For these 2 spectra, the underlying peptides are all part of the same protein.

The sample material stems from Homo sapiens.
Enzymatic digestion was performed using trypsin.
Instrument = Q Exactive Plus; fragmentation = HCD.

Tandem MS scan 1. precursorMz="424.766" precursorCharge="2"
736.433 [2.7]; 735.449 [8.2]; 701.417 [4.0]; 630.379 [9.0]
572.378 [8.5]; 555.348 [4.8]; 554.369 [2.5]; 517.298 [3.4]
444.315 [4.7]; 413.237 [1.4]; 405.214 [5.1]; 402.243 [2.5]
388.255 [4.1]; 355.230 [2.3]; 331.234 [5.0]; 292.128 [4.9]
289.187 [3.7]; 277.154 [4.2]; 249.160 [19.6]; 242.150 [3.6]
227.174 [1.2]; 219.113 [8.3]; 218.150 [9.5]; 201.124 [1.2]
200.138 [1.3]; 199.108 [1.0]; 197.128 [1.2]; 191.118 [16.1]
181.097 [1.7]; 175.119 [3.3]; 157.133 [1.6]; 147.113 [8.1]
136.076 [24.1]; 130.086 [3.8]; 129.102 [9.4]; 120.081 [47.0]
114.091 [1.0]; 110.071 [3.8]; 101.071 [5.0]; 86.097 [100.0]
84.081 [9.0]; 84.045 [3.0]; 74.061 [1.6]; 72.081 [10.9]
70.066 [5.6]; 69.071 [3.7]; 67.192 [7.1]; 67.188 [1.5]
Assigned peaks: 147.11 = y1 +K | 218.15 = y2 +A | 331.23 = y3 +L | 444.32 = y4 +L | 572.38 = y5 +Q | 277.15 = b2 +IY | 405.21 = b3 +Q | 129.10 = y1-18 | 130.09 = y1-17 | 200.14 = y2-18 | 201.12 = y2-17 | 555.35 = y5-17 | 249.16 = a2 | 227.17 = int LL | 242.15 = int QL | 292.13 = int YQ | 84.05 = Q-17 immonium | 84.08 = K-17 immonium | 86.10 = L/I immonium | 101.07 = Q immonium | 136.08 = Y immonium
Leading candidate: IYQLLAK
Certainty: almost certain, 99%

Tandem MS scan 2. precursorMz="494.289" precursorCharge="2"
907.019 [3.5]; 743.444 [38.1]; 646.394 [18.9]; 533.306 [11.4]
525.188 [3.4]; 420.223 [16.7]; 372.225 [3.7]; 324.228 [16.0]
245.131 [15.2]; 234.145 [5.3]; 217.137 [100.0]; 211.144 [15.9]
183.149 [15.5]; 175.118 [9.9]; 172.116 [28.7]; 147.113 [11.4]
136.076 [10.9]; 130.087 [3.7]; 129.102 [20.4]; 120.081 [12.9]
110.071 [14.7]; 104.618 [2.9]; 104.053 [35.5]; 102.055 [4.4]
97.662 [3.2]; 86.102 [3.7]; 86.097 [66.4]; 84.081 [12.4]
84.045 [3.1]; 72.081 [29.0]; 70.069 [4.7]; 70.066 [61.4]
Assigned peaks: 147.11 = y1 +K | 234.15 = y2 +S | 420.22 = y3 +W | 533.31 = y4 +I | 646.39 = y5 +L | 743.44 = y6 +P | 372.23 = y6(2+) | 245.13 = b2 +ML | 129.10 = y1-18 | 130.09 = y1-17 | 217.14 = a2 | 183.15 = int LP-28 | 211.14 = int LP | 324.23 = int LPL | 70.07 = P immonium | 84.08 = K-17 immonium | 86.10 = L/I immonium | 104.05 = M immonium
Leading candidate: MLPLIWSK
Certainty: almost certain, 99%

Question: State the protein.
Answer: Condensin complex subunit 1 (NCAPD2, Q15021).

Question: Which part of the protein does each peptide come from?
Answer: IYQLLAK (520-526), MLPLIWSK (678-685).

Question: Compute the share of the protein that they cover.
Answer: Residues covered: 15; residues in the protein: 1401; coverage: 1%.